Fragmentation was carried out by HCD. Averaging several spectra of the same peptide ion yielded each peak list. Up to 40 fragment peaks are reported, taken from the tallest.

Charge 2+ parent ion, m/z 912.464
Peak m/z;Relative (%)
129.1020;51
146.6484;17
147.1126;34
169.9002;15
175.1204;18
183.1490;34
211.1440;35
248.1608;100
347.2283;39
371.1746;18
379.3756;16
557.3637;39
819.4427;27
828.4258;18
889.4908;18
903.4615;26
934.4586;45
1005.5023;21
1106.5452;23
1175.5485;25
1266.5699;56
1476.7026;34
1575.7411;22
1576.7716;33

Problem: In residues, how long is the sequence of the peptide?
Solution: 16 residues in total.

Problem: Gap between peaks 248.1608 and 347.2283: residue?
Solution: Gap 99.0675: valine (V), residue mass 99.0684.

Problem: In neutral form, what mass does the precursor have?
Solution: 1822.913 Da; that is (m/z − 1.00728) times 2.

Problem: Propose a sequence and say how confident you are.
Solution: SRDLTVFDATC(cm)PLVTK [high]

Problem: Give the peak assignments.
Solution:
y2 248.1608
y1-H2O 129.1020
b8 934.4586
y5 557.3637
y3 347.2283
internal PL 211.1440
y1 147.1126
internal PL-CO 183.1490
b14 1576.7716
b7 819.4427
p-H2O^2 903.4615
b10 1106.5452
b9 1005.5023

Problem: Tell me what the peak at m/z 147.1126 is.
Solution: Peak at m/z 147.1126, assigned y1: the last residue (K), charge 1+.